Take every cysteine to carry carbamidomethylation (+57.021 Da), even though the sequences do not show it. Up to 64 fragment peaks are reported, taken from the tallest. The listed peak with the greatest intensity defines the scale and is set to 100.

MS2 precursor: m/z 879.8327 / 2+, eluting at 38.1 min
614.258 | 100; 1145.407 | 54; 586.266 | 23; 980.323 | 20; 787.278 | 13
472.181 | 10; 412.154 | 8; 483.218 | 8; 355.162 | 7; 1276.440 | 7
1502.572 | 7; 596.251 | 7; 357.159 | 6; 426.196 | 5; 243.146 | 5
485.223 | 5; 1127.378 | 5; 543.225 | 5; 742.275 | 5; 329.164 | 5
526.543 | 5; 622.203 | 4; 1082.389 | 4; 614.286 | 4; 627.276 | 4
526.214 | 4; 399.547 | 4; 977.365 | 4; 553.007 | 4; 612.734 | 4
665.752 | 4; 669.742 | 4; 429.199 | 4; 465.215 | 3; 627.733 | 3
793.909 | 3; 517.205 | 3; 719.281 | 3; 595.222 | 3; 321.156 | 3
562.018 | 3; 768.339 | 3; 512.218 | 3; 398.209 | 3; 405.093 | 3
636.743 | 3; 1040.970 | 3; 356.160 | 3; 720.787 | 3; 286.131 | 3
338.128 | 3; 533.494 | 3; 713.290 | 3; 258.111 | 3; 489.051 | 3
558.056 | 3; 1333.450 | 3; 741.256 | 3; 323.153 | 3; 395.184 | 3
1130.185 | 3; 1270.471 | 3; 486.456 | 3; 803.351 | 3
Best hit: DAAPAGMPGGM(ox)GGM(ox)GGMDF (0.80); or DAAPAGMPGGM(ox)GGMGGM(ox)DF (0.05)
Protein match: Chaperonin GroEL (groEL, P0CB35)
Residues: 528-546
Observed mass: 1757.651 Da
Ion assignments under the best match:
- 258.111: b3
- 355.162: b4
- 357.159: PAGM internal
- 412.154: y3
- 426.196: b5
- 465.215: b6-H2O
- 483.218: b6
- 586.266: a7
- 596.251: b7-H2O
- 614.258: b7
- 768.339: b9
- 787.278: y8
- 1127.378: y12-H2O
- 1145.407: y12
- 1276.440: y13
- 1333.450: y14

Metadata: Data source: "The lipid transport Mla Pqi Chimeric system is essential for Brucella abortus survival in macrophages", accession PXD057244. Sample source (organism): Brucella abortus. Protein digestion was performed with trypsin. Instrument = timsTOF Pro.